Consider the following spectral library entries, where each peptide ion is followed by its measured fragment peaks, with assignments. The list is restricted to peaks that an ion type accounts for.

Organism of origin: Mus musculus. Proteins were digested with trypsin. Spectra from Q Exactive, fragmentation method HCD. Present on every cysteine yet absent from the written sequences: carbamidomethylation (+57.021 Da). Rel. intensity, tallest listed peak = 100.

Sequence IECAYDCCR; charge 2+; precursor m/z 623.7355
133.043 48 imm C(cam)
136.076 22 imm Y
158.092 9 y1-NH3
175.119 39 y1
204.080 36 internal CA-CO
215.139 78 a2
232.075 22 internal CA
243.134 41 b2
272.069 11 internal EC-H2O
290.079 5 internal EC
318.120 16 y2-NH3
335.148 10 y2
387.135 18 y5²⁺
395.140 8 internal CAY
403.164 9 b3
478.156 12 y3-NH3
495.181 93 y3
593.181 8 y4-NH3
610.207 61 y4
756.244 8 y5-NH3
773.270 99 y5
844.306 90 y6
987.309 16 y7-NH3
1004.337 100 y7
1115.360 12 y8-H2O
1133.387 30 y8
Assignment confidence: 0.99

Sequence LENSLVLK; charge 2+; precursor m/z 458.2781
129.102 24 y1-H2O
130.086 17 y1-NH3
147.113 34 y1
173.129 3 internal SL-CO
174.087 4 internal NS-CO
185.165 7 internal LV-CO
201.124 11 internal SL
202.082 18 internal NS
213.159 9 internal LV
215.139 100 a2
226.082 5 internal EN-H2O
242.186 8 y2-H2O
243.134 29 b2
244.092 5 internal EN
260.197 42 y2
282.181 3 internal SLV-H2O
297.156 15 internal NSL-H2O
300.191 10 internal SLV
313.114 13 internal ENS-H2O
315.166 68 internal NSL
331.125 12 internal ENS
359.265 25 y3
414.235 29 internal NSLV
416.212 3 a4
426.197 23 b4-H2O
444.208 13 b4
472.347 10 y4
559.383 13 y5
656.395 10 y6-NH3
673.424 59 y6
784.455 11 y7-H2O
802.466 38 y7
Assignment confidence: 0.99

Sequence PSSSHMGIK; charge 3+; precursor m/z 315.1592
129.102 100 y1-H2O
130.087 71 y1-NH3
147.113 81 y1
157.097 13 a2
185.092 8 b2
248.610 9 b5²⁺
260.196 13 y2
293.163 8 y5²⁺
317.218 13 y3
448.260 20 y4
496.215 10 b5
672.345 8 y6
Assignment confidence: 0.99